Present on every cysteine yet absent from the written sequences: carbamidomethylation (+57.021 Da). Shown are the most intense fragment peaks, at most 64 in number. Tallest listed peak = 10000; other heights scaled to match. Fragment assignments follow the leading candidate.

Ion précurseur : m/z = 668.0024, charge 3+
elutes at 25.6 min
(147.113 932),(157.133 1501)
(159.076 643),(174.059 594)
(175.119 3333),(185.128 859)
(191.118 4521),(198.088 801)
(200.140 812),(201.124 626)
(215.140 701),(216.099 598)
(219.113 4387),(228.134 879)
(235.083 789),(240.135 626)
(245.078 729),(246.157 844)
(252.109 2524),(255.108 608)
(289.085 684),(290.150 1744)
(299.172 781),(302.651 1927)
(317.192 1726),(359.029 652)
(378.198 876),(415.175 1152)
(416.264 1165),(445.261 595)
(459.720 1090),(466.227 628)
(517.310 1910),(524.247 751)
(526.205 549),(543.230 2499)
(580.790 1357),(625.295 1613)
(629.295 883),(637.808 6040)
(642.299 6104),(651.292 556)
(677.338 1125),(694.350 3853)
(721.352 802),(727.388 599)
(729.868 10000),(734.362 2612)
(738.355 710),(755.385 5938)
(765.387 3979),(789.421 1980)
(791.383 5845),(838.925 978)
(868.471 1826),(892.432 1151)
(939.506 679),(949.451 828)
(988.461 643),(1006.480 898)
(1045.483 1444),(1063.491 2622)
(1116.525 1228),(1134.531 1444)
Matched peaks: {"175.119": "y1 +R", "246.157": "y2 +A", "317.192": "y3 +A", "416.264": "y4 +V", "517.310": "y5 +T", "677.338": "y6 +C", "734.362": "y7 +G", "791.383": "y8 +G", "892.432": "y9 +T", "949.451": "y10 +G", "1006.480": "y11 +G", "1063.491": "y12 +G", "1134.531": "y13 +A", "252.109": "b2 +NH", "415.175": "b3 +Y", "543.230": "b4 +Q", "642.299": "b5 +V", "755.385": "b6 +L", "378.198": "b6++", "868.471": "b7 +I", "939.506": "b8 +A", "466.227": "y10-H2O++", "988.461": "y11-H2O", "1045.483": "y12-H2O", "1116.525": "y13-H2O", "235.083": "b2-NH3", "526.205": "b4-NH3", "738.355": "b6-NH3", "727.388": "a6", "157.133": "int. IA-CO", "159.076": "int. GT", "185.128": "int. IA", "198.088": "int. GGT-H2O", "200.140": "int. QV-CO", "201.124": "int. TV", "216.099": "int. GGT", "228.134": "int. QV", "299.172": "int. IAGG"}
Proposed peptides: {"NHYQVLIAGGGTGGCTVAAR": 0.99}
Modifications: only the fixed ones; Error: +0.2 ppm; Intensity explained: 54%; Backbone bonds with an ion: 18 of 19; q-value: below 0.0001; Observed mass: 2000.985 Da; Order not shown by the fragments: N1-H2

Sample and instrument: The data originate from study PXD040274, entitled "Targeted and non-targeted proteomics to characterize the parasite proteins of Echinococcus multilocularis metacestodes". Sample source (organism): Echinococcus multilocularis. Sample conditions: material: metacestode vesicle tissue; method: nanoLC C18, Q Exactive, data-dependent label-free. Digested with trypsin. Fragmentation by HCD.